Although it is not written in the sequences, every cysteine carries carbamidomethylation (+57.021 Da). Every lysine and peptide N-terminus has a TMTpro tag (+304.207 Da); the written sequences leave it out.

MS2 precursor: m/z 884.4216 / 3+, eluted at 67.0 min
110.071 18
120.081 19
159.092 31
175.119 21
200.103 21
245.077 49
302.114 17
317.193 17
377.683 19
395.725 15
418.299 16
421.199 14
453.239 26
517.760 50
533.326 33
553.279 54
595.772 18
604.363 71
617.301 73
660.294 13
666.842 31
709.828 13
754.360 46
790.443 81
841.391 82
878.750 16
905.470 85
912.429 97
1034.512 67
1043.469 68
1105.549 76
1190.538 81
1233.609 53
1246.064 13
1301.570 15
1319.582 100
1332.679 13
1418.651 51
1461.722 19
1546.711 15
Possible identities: {"LDAWDEAQVEFMASHGNEAAR": 0.99}
Formula: C108[13C]7H172N30[15N]2O38S | Calculated monoisotopic mass: 2650.2407 Da | Error: +0.9 ppm | Bonds covered: 17 of 20 | Source protein: ArfGAP with dual PH domains 1 (Adap1, E9PY16) | Position in protein: 62-82 | Taxon: Mus musculus | Stretches of unproven order: G16-E18
Ions assigned: 175.12 y1 | 317.19 y3 | 617.30 y6 | 754.36 y7 | 377.68 y7^2 | 841.39 y8 | 421.20 y8^2 | 912.43 y9 | 1043.47 y10 | 1190.54 y11 | 595.77 y11^2 | 1319.58 y12 | 660.29 y12^2 | 1418.65 y13 | 709.83 y13^2 | 1546.71 y14 | 418.30 b1 | 533.33 b2 | 604.36 b3 | 790.44 b4 | 905.47 b5 | 1034.51 b6 | 1105.55 b7 | 1233.61 b8 | 1332.68 b9 | 1461.72 b10 | 1301.57 y12-H2O | 878.75 p-NH3^3 | 200.10 internal-AQ | 245.08 internal-DE | 302.11 internal-WD | 110.07 immonium H | 120.08 immonium F | 159.09 immonium W

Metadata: The specimen is from Mus musculus. Sample conditions: extract: streptavidin-enriched biotinylated proteins. Proteins were cut into peptides with trypsin. Fragmentation was done with HCD.